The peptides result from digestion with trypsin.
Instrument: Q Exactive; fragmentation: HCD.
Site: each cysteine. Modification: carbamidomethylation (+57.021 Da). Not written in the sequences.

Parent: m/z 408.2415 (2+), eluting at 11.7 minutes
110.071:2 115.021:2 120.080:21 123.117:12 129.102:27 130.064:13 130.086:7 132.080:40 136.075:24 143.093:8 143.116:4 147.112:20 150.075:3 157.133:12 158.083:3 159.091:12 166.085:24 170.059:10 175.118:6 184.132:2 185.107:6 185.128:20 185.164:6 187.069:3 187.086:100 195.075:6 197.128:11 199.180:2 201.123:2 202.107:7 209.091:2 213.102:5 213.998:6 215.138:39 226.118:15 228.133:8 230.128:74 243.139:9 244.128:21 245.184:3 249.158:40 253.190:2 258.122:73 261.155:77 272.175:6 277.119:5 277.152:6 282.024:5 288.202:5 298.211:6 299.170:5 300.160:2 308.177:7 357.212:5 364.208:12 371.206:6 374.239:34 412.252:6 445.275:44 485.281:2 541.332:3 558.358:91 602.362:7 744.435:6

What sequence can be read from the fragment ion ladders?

Precursor at m/z 408.2415 and 2+, hence neutral mass 814.468 Da.

The y series is read from the C-terminus and starts from water plus a proton (19.018):
y1 147.112: +128.094 = K
y2 261.155: +114.043 = N
y3 374.239: +113.084 = L/I
y4 445.275: +71.036 = A
y5 558.358: +113.083 = L/I
y6 744.435: +186.077 = W
Mass difference, last y ion to MH+: 71.04 = A

b series, reading in from the N-terminus, initial value a proton (1.007):
b2 258.122: +257.115 = a mass that would fit A + W, or E + Q
b3 371.206: +113.084 = L/I

Matched to AWLAINK, 814.470 Da calc. These steps cannot tell L from I.

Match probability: 99%
Ions assigned: y5 558.358, y2 261.155, a2 230.128, b2 258.122, y4 445.275, y3 374.239, y1-H2O 129.102, y2-NH3 244.128, internal-LA 185.128, y1 147.112, immonium W 159.091, internal-LA-CO 157.133, y6-NH3^2 364.208, internal-IN 228.133, y1-NH3 130.086, b3 371.206, internal-LAI 298.211, internal-LAIN 412.252, y6 744.435, internal-AIN 299.170, y3-NH3 357.212, y5-NH3 541.332